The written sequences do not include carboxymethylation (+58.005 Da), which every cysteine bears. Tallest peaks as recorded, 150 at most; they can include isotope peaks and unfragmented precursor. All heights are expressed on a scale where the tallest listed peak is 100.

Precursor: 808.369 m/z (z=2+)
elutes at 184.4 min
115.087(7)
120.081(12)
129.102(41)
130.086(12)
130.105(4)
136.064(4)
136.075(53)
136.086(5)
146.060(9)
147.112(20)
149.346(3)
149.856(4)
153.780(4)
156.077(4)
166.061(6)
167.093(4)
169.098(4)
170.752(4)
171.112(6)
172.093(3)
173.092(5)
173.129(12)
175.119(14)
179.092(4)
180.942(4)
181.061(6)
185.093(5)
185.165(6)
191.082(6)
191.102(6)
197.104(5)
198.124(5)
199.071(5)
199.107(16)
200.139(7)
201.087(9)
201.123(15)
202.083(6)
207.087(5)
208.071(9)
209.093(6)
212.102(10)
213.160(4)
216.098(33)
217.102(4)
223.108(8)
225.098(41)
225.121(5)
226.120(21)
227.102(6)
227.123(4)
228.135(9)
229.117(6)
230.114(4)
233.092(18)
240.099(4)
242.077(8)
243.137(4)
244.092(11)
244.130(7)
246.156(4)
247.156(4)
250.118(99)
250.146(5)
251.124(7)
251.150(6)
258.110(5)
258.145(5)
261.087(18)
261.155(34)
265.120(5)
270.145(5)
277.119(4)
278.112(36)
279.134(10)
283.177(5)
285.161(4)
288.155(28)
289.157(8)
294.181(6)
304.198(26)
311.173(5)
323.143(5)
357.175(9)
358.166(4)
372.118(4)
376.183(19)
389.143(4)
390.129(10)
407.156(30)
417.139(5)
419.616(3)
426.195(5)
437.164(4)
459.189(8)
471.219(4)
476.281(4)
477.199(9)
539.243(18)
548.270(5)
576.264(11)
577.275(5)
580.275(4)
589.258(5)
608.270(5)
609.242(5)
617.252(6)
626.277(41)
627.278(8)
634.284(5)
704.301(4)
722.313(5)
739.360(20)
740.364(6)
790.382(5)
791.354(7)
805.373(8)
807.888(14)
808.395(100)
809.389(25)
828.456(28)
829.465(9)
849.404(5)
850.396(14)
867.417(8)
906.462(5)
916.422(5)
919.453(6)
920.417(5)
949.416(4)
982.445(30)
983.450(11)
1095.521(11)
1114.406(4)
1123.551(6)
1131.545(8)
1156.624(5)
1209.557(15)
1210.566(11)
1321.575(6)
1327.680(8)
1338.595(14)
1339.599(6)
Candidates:
1) NYENLDQLSYDNK [firm, 99%]
Chemical formula: C69H102N18O27
Peaks accounted for: 129.102 y_1-H2O | 130.086 y_1-NH3 | 130.105 y_1-H2O 13C | 136.075 Y immonium | 147.112 y_1 | 173.129 internal LS-CO | 200.139 internal NL-CO | 201.123 internal LS | 216.098 internal EN-CO | 217.102 internal EN-CO 13C | 228.135 internal NL | 229.117 internal LD | 244.092 internal EN | 244.130 y_2-NH3 | 250.118 a_2 | 251.124 a_2 13C | 261.087 b_2-NH3 | 261.155 y_2 | 278.112 b_2 | 357.175 internal ENL | 358.166 y_3-H2O | 376.183 y_3 | 389.143 b_3-H2O | 390.129 b_3-NH3 | 407.156 b_3 | 471.219 internal NLDQ | 539.243 y_4 | 548.270 y_9²⁺ | 608.270 y_5-H2O | 609.242 y_5-NH3 | 617.252 b_5-NH3 | 626.277 y_5 | 627.278 y_5 13C | 634.284 b_5 | 739.360 y_6 | 740.364 y_6 13C | 849.404 y_7-H2O | 850.396 y_7-NH3 | 867.417 y_7 | 982.445 y_8 | 983.450 y_8 13C | 1095.521 y_9 | 1209.557 y_10 | 1210.566 y_10 13C | 1321.575 y_11-NH3

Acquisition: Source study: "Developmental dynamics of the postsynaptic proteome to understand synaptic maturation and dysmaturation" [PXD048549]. Organisms in this study: Callithrix jacchus and Mus musculus. Experimental condition: health: normal; time: adult; extract: postsynaptic density fraction. The sample was digested using trypsin. How were the spectra acquired? On Q Exactive HF-X, using HCD.